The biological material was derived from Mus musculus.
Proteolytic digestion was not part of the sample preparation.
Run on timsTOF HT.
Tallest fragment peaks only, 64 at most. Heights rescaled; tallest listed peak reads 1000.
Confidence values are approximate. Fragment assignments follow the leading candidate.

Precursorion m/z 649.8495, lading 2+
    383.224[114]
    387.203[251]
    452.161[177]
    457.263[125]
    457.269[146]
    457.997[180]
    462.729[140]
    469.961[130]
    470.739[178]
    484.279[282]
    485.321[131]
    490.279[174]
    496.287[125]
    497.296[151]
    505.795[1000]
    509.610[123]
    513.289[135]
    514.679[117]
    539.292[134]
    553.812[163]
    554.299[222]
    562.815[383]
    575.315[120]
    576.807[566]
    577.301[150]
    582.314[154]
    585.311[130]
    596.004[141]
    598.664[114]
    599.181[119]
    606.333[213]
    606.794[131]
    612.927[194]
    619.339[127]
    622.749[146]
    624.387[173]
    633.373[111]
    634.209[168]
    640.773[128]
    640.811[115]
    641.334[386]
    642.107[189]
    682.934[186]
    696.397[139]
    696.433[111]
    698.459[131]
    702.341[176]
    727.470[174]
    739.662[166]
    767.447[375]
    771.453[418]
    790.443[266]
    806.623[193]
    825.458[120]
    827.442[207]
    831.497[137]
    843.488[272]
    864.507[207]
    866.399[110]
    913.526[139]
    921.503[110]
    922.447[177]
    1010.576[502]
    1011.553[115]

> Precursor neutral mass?
1297.684 Da, from (m/z − 1.00728) × 2.

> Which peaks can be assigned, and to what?
496.287	y4
624.387	y5 +K
771.453	y6 +F
913.526	y8 +AA
457.269	y8++
1010.576	y9 +P
505.795	y9++
562.815	y10++ +N
606.333	y11++ +S
470.739	b9++
576.807	b11++ +LV
825.458	y7-NH3
554.299	y10-NH3++
922.447	b9-H2O
641.334	p-NH3++
387.203	internal-PAAF

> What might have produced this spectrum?
SSNPAAFKHLVQ
Match confidence: 99%

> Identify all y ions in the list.
y4, y5, y6, y8, y9, y10 and y11.

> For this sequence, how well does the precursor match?
Since the calculated m/z is 649.8462, the error works out to +5.0 ppm.

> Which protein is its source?
Urocanate hydratase (Uroc1, Q8VC12), residues 369 to 380.